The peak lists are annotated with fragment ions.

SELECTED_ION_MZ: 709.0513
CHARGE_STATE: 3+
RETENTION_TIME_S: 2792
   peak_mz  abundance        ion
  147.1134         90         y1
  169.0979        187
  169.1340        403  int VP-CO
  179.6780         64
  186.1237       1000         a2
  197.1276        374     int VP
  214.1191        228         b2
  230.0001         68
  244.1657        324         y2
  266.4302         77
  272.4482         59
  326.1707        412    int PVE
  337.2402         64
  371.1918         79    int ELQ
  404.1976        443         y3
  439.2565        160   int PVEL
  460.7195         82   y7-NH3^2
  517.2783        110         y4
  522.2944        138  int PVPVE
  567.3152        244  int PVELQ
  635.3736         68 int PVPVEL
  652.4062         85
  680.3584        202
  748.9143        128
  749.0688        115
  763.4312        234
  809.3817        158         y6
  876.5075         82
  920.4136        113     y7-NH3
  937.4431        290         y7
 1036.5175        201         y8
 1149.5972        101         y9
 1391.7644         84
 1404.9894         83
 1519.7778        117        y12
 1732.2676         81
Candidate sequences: {"NVPVPVELQIVQEYLC[Carbamidomethyl]PK": "99%"}
Modified residues: carbamidomethylation on C16
Molecular formula: C97H157N23O28S
Monoisotopic mass: 2124.1289 Da
Precursor mass error: +1.5 ppm
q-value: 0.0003
Protein match: Alveolin domain containing intermediate filament IMC4 (BN1205_024040, A0A0F7UX90)
Location: 250-267
Measured neutral mass: 2124.132 Da
Order taken from the database: N1-V2, P3-V6, E7-Q9, E13-Y14

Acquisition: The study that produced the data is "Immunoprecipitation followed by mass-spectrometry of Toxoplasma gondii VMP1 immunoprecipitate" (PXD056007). Derived from Toxoplasma gondii RH. Cleaved with trypsin. Spectra were acquired by HCD fragmentation; the instrument was Q Exactive HF.